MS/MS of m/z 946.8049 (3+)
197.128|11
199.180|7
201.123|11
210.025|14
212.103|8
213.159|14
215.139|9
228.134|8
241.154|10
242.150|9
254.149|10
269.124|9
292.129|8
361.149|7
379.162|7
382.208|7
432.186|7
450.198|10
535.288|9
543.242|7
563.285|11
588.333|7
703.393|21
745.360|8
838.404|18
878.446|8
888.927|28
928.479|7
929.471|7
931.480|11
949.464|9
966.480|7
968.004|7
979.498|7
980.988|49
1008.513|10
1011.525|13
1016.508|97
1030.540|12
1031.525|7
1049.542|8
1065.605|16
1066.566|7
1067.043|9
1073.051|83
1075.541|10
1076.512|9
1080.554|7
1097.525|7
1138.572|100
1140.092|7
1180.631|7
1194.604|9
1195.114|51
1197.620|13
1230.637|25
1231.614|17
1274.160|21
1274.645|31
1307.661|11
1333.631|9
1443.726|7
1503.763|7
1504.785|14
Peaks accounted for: 703.393 = y6 | 1076.512 = y9 | 745.360 = y12 2+ | 838.404 = y14 2+ | 888.927 = y15 2+ | 980.988 = y17 2+ | 1016.508 = y18 2+ | 1073.051 = y19 2+ | 1138.572 = y20 2+ | 1195.114 = y21 2+ | 1230.637 = y22 2+ | 1274.160 = y23 2+ | 292.129 = b3 | 379.162 = b4 | 450.198 = b5 | 563.285 = b6 | 878.446 = b9 | 949.464 = b10 | 361.149 = b4-H2O | 432.186 = b5-H2O | 931.480 = b10-H2O | 535.288 = a6 | 197.128 = int(LT-H2O) | 215.139 = int(LT) | 228.134 = int(VQ)
Proposed sequence: AGYSALMLAALTSVRQEEEDMAVVQR
Assignment confidence: very high, 99%
Calculated mass: 2837.4052 Da
Mass error: -4.3 ppm
Explained intensity: 62%
Backbone bonds with an ion: 13 of 25
Protein: KN motif and ankyrin repeat domain-containing protein 3 (KANK3, Q6NY19)
Position in protein: 656-681
Neutral mass: 2837.393 Da

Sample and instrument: Derived from Homo sapiens. The sample: material: lung tissue; clinical group: adjacent non-malignant lung tissue; method: nanoLC-MS/MS, Q Exactive Plus, data-dependent, label-free. Protein digestion was performed with trypsin. Note that fragmentation was by HCD.